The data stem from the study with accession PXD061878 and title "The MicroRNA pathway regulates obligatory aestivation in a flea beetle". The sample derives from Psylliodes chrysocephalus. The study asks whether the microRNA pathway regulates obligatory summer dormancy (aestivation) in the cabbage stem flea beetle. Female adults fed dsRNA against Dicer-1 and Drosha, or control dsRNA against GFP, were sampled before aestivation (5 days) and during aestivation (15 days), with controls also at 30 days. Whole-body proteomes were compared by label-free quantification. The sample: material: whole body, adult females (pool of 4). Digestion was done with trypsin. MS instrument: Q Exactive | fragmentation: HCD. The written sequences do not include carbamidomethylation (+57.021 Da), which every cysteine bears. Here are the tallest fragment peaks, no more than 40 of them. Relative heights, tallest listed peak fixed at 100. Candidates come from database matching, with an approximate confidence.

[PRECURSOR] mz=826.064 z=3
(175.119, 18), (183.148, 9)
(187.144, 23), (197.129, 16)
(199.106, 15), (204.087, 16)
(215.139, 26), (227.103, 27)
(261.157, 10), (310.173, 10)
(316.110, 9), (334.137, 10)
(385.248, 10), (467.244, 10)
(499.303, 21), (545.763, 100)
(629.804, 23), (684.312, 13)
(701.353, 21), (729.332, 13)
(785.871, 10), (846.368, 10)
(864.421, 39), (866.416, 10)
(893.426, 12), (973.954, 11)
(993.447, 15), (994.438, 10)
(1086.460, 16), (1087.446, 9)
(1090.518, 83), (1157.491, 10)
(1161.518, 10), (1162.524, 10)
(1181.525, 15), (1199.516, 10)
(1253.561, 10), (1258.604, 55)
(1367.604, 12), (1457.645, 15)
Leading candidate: ITDEAFDILGFTQEEKDN[Deamidated]VYK (confidence 15%); else ITDEAFDILGFTQ[Deamidated]EEKDNVYK (confidence 10%); else LTDEAFDILGFTQ[Deamidated]EEKDNVYK (confidence 10%)
Marked peaks (first sequence): 187.14 a2; 197.13 b2-H2O; 215.14 b2; 310.17 y2; 973.95 y16++